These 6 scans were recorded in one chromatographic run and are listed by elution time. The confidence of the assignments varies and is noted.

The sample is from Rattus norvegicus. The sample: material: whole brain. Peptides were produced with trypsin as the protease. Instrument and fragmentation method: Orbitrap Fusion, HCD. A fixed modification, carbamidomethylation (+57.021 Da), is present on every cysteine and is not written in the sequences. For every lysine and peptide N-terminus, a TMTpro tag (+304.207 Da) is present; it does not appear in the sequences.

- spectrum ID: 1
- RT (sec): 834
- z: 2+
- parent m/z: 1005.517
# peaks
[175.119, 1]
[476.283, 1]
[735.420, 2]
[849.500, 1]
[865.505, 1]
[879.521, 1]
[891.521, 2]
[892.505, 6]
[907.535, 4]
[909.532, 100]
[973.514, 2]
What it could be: {"M[Oxidation]QVDQEEGGHQK": "about even"}
Fragment matches: precursor-CH4SO++ 973.514

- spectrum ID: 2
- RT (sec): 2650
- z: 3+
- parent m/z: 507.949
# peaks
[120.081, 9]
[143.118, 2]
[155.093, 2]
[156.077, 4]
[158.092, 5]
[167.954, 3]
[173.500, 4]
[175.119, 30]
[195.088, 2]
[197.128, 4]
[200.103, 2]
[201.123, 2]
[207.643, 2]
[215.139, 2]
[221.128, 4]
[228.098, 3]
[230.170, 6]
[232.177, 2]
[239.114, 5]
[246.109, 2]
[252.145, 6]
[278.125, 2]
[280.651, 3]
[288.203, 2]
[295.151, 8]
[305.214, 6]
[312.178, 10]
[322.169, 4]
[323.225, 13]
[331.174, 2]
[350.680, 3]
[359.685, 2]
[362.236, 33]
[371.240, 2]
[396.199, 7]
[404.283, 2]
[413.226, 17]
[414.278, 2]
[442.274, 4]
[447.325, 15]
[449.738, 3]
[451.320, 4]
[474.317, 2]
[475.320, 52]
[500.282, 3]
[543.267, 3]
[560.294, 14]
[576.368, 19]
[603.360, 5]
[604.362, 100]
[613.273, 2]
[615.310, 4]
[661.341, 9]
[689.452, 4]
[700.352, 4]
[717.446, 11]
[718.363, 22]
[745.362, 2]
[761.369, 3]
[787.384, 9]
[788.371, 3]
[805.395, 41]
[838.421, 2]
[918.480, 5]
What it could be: {"GLEISGTFTHR": "almost certain"}
Intensity explained: 82%
Bond coverage: 10 of 10
Protein: AP-2 complex subunit beta (Ap2b1, P62944)
Location: 722-732
Fragment matches: y(1) 175.119; y(2) 312.178; y(3) 413.226; y(4) 560.294; y(4)++ 280.651; y(5) 661.341; y(5)++ 331.174; y(6) 718.363; y(6)++ 359.685; y(7) 805.395; y(8) 918.480; b(1) 362.236; b(2) 475.320; b(3) 604.362; b(4) 717.446; y(1)-NH3 158.092; y(2)-NH3 295.151; y(3)-NH3 396.199; y(4)-NH3 543.267; y(5)-H2O++ 322.169; y(6)-H2O 700.352; y(6)-H2O++ 350.680; y(7)-H2O 787.384; y(7)-NH3 788.371; a(2) 447.325; a(3) 576.368; a(4) 689.452; IS internal 201.123; SGT-H2O internal 228.098; TH internal 239.114; SGT internal 246.109; imm. F 120.081; intact tag 305.214

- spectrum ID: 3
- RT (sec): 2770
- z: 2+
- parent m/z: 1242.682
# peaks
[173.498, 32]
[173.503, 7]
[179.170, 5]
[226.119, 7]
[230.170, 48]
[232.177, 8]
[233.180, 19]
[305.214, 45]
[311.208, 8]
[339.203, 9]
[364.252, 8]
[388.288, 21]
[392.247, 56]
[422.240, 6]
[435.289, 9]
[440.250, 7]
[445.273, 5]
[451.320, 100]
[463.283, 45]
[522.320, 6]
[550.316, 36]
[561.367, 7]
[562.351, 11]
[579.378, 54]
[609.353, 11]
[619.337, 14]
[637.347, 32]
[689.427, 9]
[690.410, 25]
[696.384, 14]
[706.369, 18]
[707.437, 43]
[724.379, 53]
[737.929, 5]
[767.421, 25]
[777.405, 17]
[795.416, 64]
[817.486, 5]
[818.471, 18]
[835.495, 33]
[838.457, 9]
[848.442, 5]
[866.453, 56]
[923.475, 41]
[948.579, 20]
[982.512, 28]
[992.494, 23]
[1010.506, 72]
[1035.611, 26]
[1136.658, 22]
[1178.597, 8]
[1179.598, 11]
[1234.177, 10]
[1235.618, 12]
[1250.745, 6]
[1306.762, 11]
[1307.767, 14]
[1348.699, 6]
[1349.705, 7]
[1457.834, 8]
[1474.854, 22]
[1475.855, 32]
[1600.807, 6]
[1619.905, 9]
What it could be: {"SASSSAAGSPAGLTSLQQQK": "almost certain"}
Intensity explained: 88%
Bond coverage: 18 of 19
Fragment matches: y(1) 451.320; y(2) 579.378; y(3) 707.437; y(4) 835.495; y(5) 948.579; y(6) 1035.611; y(7) 1136.658; y(9) 1306.762; y(11) 1474.854; y(11)++ 737.929; b(1) 392.247; b(2) 463.283; b(3) 550.316; b(4) 637.347; b(5) 724.379; b(6) 795.416; b(7) 866.453; b(8) 923.475; b(9) 1010.506; b(11) 1178.597; b(12) 1235.618; b(13) 1348.699; y(2)-H2O 561.367; y(2)-NH3 562.351; y(3)-H2O 689.427; y(3)-NH3 690.410; y(4)-H2O 817.486; y(4)-NH3 818.471; y(11)-NH3 1457.834; b(2)-H2O 445.273; b(4)-H2O 619.337; b(5)-H2O 706.369; b(6)-H2O 777.405; b(7)-H2O 848.442; b(9)-H2O 992.494; a(1) 364.252; a(2) 435.289; a(3) 522.320; a(4) 609.353; a(5) 696.384; a(6) 767.421; a(7) 838.457; a(9) 982.512; precursor-NH3++ 1234.177; PAG internal 226.119; PAGL internal 339.203; PAGLT internal 440.250; intact tag 305.214; b(11) isotope 1179.598; y(9) isotope 1307.767; b(13) isotope 1349.705; y(11) isotope 1475.855

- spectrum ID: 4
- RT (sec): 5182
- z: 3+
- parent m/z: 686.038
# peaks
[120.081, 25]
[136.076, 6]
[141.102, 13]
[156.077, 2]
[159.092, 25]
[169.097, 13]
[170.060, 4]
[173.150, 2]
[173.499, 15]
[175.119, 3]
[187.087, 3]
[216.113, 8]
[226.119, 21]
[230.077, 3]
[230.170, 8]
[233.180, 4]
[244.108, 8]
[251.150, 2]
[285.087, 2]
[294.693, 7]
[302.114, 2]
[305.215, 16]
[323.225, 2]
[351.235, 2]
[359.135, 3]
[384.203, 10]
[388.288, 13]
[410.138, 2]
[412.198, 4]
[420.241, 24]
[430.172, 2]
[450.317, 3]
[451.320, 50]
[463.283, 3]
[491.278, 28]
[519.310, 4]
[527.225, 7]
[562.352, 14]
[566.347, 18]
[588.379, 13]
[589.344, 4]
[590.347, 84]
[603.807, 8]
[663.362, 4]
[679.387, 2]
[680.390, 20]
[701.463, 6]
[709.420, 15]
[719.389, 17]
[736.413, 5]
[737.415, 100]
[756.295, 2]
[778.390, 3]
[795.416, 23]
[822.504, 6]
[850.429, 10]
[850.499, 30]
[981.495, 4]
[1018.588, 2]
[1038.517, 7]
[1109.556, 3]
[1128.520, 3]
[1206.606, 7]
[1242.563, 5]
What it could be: {"DAVFIPAGWDNDK": "almost certain"}
Intensity explained: 79%
Bond coverage: 12 of 12
Protein: Cytoplasmic dynein 1 light intermediate chain 1 (Dync1li1, Q9QXU8)
Location: 319-331
Fragment matches: y(1) 451.320; y(2) 566.347; y(3) 680.390; y(4) 795.416; y(5) 981.495; y(6) 1038.517; y(7) 1109.556; y(8) 1206.606; y(8)++ 603.807; b(1) 420.241; b(2) 491.278; b(3) 590.347; b(4) 737.415; b(5) 850.499; b(7) 1018.588; y(3)-NH3 663.362; y(4)-NH3 778.390; a(2) 463.283; a(3) 562.352; a(4) 709.420; a(5) 822.504; PA-CO internal 141.102; PA internal 169.097; GW-CO internal 216.113; PAG internal 226.119; DN internal 230.077; GW internal 244.108; WD internal 302.114; GWD internal 359.135; PAGW internal 412.198; AGWD internal 430.172; PAGWD internal 527.225; imm. F 120.081; imm. W 159.092; intact tag 305.215

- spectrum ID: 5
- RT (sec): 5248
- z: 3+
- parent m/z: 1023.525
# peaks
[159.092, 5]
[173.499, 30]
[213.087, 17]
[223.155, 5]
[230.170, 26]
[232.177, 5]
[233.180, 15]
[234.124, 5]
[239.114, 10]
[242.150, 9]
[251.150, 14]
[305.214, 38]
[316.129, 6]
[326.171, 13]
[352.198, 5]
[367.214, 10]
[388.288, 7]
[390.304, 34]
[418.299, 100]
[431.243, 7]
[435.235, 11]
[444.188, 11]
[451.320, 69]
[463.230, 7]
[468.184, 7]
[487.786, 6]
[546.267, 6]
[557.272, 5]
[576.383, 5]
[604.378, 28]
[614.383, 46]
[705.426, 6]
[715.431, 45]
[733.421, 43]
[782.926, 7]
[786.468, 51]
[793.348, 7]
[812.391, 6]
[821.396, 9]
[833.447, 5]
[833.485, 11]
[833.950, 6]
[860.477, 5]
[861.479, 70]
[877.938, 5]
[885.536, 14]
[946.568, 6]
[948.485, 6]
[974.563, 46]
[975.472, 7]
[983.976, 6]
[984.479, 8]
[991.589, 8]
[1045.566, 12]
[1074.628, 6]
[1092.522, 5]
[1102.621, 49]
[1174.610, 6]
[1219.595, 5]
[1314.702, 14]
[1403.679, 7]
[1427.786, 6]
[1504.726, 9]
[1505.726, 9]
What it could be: {"IWEQIQPDLHTNDECVATYK": "almost certain"}
Intensity explained: 85%
Bond coverage: 17 of 19
Protein: Aminoacyl tRNA synthetase complex-interacting multifunctional protein 1 (Aimp1, Q4G079)
Location: 279-298
Fragment matches: y(1) 451.320; y(2) 614.383; y(3) 715.431; y(4) 786.468; y(5) 885.536; y(6) 1045.566; y(7) 1174.610; y(9) 1403.679; y(10) 1504.726; y(11)++ 821.396; y(12)++ 877.938; y(14)++ 983.976; b(1) 418.299; b(2) 604.378; b(3) 733.421; b(4) 861.479; b(5) 974.563; b(6) 1102.621; b(8) 1314.702; b(9) 1427.786; b(10)++ 782.926; b(11)++ 833.447; b(15)++ 1092.522; y(11)-H2O++ 812.391; y(14)-NH3++ 975.472; b(18)-NH3++ 1219.595; a(1) 390.304; a(2) 576.383; a(3) 705.426; a(4) 833.485; a(5) 946.568; a(6) 1074.628; PD internal 213.087; LH-CO internal 223.155; HT internal 239.114; QI internal 242.150; LH internal 251.150; WE internal 316.129; PDL internal 326.171; LHT internal 352.198; WEQ internal 444.188; PDLH internal 463.230; HTND internal 468.184; WEQI internal 557.272; imm. W 159.092; intact tag 305.214; b(11)++ isotope 833.950; y(14)++ isotope 984.479; y(10) isotope 1505.726

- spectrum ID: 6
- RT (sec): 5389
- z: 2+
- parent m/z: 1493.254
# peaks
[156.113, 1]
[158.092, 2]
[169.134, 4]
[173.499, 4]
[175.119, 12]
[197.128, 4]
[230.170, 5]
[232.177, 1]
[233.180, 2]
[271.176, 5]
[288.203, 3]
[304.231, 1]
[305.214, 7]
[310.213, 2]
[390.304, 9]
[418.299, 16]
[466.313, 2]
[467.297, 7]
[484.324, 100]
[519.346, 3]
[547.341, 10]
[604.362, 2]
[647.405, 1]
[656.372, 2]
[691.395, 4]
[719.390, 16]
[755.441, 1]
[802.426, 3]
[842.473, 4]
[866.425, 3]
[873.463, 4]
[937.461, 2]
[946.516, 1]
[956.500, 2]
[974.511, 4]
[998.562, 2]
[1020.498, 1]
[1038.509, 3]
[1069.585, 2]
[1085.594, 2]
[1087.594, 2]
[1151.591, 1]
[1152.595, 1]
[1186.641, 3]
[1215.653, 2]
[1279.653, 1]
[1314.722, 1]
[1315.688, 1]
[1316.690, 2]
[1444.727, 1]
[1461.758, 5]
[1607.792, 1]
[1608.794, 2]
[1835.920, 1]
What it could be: {"LEGDM[Oxidation]ATIQVYEETSGVSVGDPVLR": "almost certain"}
Intensity explained: 91%
Bond coverage: 21 of 24
Protein: V-type proton ATPase catalytic subunit A (Atp6v1a, A0A1W2Q641)
Location: 103-127
Fragment matches: y(1) 175.119; y(2) 288.203; y(4) 484.324; y(6) 656.372; y(7) 755.441; y(8) 842.473; y(10) 998.562; y(11) 1085.594; y(12) 1186.641; y(13) 1315.688; y(14) 1444.727; y(15) 1607.792; y(18)++ 974.511; b(1) 418.299; b(2) 547.341; b(3) 604.362; b(4) 719.390; b(5) 866.425; b(6) 937.461; b(7) 1038.509; b(8) 1151.591; b(9) 1279.653; y(1)-NH3 158.092; y(2)-NH3 271.176; y(4)-H2O 466.313; y(4)-NH3 467.297; b(5)-CH4SO 802.426; b(6)-CH4SO 873.463; b(7)-H2O 1020.498; b(8)-CH4SO 1087.594; b(9)-CH4SO 1215.653; b(10)-CH4SO 1314.722; a(1) 390.304; a(2) 519.346; a(4) 691.395; PV-CO internal 169.134; PV internal 197.128; PVL internal 310.213; intact tag 305.214; b(8) isotope 1152.595; y(13) isotope 1316.690; y(15) isotope 1608.794